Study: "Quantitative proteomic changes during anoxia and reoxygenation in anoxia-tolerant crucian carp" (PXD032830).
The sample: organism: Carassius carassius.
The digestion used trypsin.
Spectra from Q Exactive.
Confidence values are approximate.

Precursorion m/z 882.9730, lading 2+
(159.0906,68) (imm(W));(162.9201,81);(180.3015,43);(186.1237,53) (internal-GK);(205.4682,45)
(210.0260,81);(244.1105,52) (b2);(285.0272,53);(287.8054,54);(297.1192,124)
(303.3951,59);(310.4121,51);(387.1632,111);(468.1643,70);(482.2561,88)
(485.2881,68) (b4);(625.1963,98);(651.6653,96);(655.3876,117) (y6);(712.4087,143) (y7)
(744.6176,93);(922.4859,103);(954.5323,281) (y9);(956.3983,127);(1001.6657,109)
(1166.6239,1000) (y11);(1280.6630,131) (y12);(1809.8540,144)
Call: WGKLNPDELGPQALAR, 90%
PTMs: none
Calculated mass: 1763.9319 Da
Precursor mass error: -0.2 ppm
Backbone bonds with an ion: 6 of 15
Precursor neutral mass: 1763.931 Da
Termini: one end was not made by the enzyme